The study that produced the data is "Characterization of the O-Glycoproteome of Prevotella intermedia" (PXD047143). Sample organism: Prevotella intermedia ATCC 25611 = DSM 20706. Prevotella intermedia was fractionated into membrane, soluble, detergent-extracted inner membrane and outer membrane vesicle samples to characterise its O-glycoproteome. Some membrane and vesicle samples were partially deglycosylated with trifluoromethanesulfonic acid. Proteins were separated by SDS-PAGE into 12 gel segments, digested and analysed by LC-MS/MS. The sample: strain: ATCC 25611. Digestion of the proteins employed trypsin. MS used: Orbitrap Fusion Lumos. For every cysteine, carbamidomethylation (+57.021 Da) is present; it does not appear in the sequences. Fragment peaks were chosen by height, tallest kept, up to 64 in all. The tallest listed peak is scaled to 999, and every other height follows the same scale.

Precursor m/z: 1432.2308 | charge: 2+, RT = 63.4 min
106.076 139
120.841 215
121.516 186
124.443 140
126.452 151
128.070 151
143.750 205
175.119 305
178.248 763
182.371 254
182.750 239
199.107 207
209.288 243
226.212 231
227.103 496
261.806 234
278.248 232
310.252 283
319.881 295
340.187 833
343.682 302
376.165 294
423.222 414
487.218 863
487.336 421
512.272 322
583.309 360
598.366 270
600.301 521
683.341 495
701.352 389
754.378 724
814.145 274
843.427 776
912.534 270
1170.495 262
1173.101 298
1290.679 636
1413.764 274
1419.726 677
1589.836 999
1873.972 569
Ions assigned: [(175.119, "y1 +R"), (487.336, "y4 +AIK"), (912.534, "y7 +YYV"), (1290.679, "y10 +SQY"), (1419.726, "y11 +E"), (1589.836, "y13 +GI"), (1873.972, "y16 +GNL"), (487.218, "b4"), (600.301, "b5 +L"), (701.352, "b6 +T"), (843.427, "b8 +AA"), (683.341, "b6-H2O"), (754.378, "b7-H2O"), (199.107, "PE-CO internal"), (227.103, "PE internal"), (340.187, "PEL internal"), (512.272, "PELTA internal"), (583.309, "PELTAA internal")]
Candidate peptides:
- [Delta:H(2)C(2)]-FSPELTAAFGNLGIESQYYYVAIKR, probability 40%
Measured neutral mass: 2862.447 Da